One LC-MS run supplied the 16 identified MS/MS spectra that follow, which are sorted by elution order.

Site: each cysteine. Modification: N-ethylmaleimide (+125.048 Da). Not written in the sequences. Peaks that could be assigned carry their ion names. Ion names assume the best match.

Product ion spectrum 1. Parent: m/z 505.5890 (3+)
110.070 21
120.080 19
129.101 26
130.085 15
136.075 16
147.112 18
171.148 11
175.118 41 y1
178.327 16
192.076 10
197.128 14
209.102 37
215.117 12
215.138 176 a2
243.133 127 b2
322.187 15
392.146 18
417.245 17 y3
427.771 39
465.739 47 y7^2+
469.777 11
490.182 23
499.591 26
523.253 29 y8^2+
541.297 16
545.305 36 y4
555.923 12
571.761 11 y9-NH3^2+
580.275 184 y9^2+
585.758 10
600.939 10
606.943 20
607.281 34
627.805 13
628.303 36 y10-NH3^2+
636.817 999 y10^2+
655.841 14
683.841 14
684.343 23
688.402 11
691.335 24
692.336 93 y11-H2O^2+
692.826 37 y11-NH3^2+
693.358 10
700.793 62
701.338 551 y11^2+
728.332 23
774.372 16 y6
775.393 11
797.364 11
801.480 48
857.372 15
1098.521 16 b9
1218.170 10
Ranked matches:
1) LELNDRNDQLER | high, 99%
Error: -2.2 ppm; Explained intensity: 77%; Neutral mass: 1513.745 Da

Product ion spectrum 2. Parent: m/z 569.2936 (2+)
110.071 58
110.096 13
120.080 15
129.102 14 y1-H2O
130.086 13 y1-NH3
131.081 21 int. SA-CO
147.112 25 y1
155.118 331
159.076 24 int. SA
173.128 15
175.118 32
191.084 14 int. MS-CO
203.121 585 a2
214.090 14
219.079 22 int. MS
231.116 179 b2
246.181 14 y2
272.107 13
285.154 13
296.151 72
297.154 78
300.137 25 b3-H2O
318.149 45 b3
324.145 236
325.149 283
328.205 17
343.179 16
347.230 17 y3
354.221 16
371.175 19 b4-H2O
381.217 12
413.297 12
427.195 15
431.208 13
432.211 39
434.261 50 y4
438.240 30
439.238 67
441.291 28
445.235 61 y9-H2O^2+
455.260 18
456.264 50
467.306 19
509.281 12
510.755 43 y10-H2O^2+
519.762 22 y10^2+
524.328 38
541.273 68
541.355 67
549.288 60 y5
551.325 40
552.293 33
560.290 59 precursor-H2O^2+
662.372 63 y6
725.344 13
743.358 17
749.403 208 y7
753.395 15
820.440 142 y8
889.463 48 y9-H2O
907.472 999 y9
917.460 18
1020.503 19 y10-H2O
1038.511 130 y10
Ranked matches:
1) VMSASLDSTVK | high, 99%
Error: -1.8 ppm; Explained intensity: 61%; Neutral mass: 1136.573 Da

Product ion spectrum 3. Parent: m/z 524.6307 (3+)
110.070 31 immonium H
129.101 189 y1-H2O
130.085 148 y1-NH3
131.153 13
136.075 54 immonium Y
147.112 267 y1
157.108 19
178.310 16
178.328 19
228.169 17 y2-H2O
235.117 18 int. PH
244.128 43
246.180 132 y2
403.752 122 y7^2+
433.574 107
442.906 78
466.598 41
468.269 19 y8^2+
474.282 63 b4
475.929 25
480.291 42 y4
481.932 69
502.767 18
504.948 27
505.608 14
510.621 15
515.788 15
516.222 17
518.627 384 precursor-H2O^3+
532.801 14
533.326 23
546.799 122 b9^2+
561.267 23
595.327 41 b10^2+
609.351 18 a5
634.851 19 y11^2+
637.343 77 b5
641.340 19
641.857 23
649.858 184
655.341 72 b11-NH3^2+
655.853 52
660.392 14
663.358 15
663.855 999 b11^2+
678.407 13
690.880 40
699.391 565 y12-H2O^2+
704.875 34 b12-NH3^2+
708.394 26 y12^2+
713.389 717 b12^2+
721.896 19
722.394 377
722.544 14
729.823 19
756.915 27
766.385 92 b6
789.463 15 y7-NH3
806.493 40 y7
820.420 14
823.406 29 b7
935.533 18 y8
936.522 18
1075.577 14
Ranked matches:
1) RFLGYEGLRPHVK | high, 99%
Error: -1.9 ppm; Explained intensity: 75%; Neutral mass: 1570.870 Da

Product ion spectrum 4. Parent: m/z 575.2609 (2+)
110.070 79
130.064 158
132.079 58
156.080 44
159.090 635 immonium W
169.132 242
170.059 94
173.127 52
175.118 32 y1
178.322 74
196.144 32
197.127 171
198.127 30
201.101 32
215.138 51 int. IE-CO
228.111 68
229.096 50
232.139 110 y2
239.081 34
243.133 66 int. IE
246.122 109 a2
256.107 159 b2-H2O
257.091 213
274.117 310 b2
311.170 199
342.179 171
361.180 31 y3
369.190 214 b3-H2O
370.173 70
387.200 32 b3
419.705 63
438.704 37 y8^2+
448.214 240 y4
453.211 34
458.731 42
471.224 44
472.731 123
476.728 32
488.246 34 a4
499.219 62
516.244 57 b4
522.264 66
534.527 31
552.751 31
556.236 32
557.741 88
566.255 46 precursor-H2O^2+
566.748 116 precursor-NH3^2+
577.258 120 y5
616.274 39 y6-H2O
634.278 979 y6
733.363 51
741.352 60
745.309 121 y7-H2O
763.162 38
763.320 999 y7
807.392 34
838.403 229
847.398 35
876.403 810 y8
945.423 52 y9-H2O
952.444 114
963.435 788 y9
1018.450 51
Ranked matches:
1) WSIEGESEGR | high, 99%
Error: -2.2 ppm; Explained intensity: 66%; Neutral mass: 1148.507 Da

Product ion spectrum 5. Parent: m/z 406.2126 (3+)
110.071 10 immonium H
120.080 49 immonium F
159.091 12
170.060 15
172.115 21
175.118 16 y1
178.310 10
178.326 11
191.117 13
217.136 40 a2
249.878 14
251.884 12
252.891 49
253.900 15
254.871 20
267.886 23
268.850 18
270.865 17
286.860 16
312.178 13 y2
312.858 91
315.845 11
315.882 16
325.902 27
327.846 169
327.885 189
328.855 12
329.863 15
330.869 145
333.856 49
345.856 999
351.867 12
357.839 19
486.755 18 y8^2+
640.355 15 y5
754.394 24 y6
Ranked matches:
1) MIAFNSQIHR | fairly high, 90%
Error: -1.9 ppm; Explained intensity: 8%; Neutral mass: 1215.616 Da

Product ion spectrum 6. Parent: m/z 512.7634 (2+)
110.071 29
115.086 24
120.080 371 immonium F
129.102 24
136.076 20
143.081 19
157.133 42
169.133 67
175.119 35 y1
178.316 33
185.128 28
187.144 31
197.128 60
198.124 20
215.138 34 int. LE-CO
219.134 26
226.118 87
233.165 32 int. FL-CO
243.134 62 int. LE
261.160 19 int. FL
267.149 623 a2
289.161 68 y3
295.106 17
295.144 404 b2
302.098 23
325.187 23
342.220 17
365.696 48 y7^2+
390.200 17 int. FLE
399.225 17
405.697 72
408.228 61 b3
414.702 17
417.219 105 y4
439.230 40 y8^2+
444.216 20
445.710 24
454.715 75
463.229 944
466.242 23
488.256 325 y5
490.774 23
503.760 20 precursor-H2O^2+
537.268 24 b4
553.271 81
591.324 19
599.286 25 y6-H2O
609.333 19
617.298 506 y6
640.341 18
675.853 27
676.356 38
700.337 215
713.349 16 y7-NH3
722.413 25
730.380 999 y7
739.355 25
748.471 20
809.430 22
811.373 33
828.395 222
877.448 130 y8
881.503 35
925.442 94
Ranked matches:
1) FFLEAQGGR | high, 99%
Error: -1.5 ppm; Explained intensity: 60%; Neutral mass: 1023.512 Da

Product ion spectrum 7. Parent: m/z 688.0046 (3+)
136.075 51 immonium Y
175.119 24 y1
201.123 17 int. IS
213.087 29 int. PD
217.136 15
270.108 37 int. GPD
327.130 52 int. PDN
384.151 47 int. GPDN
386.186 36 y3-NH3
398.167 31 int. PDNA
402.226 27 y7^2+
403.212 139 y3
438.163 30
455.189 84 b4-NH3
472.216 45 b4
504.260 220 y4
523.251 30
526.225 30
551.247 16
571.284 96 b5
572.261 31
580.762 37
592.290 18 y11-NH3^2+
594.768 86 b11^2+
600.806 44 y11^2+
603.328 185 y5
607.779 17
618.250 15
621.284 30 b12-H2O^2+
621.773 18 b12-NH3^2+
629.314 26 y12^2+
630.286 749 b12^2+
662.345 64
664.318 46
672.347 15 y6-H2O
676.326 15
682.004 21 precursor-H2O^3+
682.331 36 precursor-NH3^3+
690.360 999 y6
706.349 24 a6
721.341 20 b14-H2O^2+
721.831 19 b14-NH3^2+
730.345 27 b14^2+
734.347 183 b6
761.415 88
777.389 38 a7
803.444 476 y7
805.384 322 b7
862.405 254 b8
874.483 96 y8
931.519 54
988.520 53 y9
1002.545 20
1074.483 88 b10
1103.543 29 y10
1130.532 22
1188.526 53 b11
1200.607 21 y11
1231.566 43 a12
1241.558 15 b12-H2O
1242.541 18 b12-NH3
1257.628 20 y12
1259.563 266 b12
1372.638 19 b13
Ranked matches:
1) AREDVYAGPDNAISVTPMR | high, 99%
Error: -1.4 ppm; Explained intensity: 91%; Neutral mass: 2060.992 Da

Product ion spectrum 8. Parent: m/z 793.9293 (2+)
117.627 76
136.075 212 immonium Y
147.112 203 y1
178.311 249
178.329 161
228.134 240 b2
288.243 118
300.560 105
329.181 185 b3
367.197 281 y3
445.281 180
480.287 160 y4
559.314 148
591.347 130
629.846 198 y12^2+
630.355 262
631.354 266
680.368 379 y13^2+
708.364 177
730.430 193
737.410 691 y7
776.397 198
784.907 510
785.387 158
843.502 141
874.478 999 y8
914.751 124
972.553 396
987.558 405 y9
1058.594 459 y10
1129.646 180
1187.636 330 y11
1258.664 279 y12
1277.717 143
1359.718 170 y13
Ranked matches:
1) LNTAEAIHGSLLGYK | high, 99%
Error: -1.5 ppm; Explained intensity: 57%; Neutral mass: 1585.844 Da

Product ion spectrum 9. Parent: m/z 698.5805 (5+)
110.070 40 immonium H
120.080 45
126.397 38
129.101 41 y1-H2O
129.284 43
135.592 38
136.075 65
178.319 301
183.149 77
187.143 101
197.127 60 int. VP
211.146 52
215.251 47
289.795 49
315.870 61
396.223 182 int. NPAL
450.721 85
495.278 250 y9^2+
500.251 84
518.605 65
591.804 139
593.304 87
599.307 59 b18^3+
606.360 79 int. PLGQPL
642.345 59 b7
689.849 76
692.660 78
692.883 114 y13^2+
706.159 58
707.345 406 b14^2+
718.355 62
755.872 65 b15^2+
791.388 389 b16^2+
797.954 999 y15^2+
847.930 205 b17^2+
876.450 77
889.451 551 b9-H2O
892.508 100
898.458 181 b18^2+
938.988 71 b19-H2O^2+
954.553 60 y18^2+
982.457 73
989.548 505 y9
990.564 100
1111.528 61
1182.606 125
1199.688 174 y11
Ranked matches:
1) TGAIEAVQHPHASNPALTVPLGQPLPPPPNRPSK | fairly high, 90%
Error: -0.8 ppm; Explained intensity: 67%; Neutral mass: 3487.866 Da

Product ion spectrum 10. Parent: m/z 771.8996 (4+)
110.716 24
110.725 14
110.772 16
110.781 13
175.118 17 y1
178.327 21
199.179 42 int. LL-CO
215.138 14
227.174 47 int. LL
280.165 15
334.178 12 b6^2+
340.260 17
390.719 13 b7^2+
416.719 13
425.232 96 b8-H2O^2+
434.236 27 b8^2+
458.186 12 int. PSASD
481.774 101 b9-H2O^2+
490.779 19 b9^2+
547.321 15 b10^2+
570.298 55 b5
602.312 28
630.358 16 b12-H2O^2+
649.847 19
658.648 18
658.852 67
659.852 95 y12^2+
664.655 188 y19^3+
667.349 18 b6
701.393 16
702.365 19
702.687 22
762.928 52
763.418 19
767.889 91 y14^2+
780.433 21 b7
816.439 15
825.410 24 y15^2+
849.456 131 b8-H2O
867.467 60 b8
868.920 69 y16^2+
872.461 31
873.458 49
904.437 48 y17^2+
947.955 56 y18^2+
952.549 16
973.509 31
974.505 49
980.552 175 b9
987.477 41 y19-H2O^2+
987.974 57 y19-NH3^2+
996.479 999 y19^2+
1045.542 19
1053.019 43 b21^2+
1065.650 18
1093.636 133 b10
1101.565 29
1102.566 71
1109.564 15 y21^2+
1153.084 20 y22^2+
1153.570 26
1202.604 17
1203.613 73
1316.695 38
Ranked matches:
1) RALNDPLSLLPSASDSEPGSPTSPHLNRR | high, 99%
Error: -1.8 ppm; Explained intensity: 76%; Neutral mass: 3083.569 Da

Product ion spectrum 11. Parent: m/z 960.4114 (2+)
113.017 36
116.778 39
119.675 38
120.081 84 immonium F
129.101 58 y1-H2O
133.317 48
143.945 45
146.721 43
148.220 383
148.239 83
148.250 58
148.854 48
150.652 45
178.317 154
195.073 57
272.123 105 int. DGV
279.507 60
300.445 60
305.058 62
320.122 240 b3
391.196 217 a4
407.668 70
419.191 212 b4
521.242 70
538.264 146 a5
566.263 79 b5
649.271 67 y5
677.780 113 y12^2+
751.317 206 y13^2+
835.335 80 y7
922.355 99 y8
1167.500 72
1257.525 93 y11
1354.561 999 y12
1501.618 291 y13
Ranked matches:
1) FDGVFPSTFSGEEEEDK | fairly high, 90%
Error: -1.4 ppm; Explained intensity: 68%; Neutral mass: 1918.808 Da

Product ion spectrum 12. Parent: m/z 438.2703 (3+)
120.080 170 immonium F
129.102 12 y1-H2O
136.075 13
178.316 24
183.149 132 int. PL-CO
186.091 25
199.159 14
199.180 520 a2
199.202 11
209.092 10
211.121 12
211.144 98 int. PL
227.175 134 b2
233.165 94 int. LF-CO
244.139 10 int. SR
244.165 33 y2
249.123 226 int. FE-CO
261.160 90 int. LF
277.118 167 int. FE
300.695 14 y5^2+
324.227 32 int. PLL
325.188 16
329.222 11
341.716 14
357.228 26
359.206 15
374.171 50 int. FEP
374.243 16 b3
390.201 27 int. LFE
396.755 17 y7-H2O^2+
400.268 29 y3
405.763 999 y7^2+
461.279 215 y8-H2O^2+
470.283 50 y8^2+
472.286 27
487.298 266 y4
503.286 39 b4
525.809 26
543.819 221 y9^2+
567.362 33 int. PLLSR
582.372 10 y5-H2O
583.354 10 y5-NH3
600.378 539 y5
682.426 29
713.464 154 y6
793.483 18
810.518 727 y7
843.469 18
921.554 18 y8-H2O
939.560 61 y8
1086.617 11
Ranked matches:
1) LLFEPLLSRPK | high, 99%
Error: -1.8 ppm; Explained intensity: 94%; Neutral mass: 1311.789 Da

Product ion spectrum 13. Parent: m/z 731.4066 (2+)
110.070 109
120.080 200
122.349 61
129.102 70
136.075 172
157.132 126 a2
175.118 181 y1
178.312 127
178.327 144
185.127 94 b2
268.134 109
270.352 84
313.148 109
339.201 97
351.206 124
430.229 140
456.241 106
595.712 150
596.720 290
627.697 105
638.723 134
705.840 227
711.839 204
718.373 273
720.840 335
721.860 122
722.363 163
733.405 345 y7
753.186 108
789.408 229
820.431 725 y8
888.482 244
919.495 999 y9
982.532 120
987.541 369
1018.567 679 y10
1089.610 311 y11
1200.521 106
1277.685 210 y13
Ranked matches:
1) IASTAVVSGMLGLSR | high, 99%
Error: -2.4 ppm; Explained intensity: 43%; Neutral mass: 1460.799 Da

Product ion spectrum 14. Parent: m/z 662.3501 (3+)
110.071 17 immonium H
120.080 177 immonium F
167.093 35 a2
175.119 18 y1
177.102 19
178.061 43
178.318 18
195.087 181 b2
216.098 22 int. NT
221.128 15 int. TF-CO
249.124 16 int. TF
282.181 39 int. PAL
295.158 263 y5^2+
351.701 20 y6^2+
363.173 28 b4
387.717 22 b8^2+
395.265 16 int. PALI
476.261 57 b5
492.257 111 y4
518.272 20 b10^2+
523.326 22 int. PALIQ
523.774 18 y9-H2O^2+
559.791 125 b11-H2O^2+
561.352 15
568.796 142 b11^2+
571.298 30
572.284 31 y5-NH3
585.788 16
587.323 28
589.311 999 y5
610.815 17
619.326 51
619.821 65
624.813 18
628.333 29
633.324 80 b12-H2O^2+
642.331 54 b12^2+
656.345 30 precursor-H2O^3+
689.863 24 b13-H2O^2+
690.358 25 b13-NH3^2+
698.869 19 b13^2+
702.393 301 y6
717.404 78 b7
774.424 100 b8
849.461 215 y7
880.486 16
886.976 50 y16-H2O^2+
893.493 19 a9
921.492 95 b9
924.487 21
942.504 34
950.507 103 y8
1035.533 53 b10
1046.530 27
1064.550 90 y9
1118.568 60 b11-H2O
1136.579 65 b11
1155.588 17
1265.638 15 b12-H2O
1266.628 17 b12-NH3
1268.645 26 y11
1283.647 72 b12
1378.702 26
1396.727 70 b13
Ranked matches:
1) GHPALIQGFNTFLPPGYR | high, 99%
Error: -1.7 ppm; Explained intensity: 89%; Neutral mass: 1984.028 Da

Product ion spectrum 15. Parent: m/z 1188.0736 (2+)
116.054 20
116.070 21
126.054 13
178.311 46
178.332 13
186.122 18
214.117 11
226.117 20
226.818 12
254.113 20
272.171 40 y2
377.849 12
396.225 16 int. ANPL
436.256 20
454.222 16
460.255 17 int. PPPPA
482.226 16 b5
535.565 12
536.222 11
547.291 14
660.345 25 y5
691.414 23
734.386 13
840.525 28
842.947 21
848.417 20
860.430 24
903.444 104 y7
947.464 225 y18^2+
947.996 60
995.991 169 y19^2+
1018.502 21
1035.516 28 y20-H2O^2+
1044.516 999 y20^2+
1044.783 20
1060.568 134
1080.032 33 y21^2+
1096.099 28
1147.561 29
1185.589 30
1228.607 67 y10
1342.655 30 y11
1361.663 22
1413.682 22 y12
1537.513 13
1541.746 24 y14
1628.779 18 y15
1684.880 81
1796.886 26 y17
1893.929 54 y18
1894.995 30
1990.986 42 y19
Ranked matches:
1) ESAPPPPASGAANPLDGWWTTPR | high, 99%
Error: -0.7 ppm; Explained intensity: 69%; Neutral mass: 2374.133 Da

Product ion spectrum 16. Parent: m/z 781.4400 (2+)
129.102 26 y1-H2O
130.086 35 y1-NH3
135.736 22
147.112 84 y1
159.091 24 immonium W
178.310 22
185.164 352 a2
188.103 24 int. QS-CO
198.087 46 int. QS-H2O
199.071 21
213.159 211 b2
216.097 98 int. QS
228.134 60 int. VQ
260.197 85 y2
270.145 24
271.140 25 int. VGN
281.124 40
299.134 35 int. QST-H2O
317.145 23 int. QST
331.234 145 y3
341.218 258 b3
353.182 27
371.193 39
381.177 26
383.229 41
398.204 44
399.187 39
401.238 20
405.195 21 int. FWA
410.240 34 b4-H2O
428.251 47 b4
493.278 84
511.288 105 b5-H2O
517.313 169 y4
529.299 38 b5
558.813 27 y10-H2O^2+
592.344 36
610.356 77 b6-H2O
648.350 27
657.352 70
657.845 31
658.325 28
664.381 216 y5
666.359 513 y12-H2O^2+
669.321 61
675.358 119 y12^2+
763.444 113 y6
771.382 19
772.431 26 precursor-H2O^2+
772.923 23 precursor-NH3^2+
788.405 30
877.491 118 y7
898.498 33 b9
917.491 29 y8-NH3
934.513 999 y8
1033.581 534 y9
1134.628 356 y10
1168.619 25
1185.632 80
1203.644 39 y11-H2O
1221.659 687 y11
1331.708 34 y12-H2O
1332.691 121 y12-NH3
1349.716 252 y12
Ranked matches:
1) LVQSTVGNVFWALK | high, 99%
Error: -0.6 ppm; Explained intensity: 88%; Neutral mass: 1560.865 Da

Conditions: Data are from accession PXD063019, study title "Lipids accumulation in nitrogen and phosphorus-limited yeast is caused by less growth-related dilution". The study's record names Yarrowia lipolytica and Rhodotorula toruloides. Recorded for this sample: strain: IFO0880; material: cells; method: label-free data-dependent acquisition, Orbitrap Fusion Lumos. Digestion was done with trypsin. Frag. method: HCD.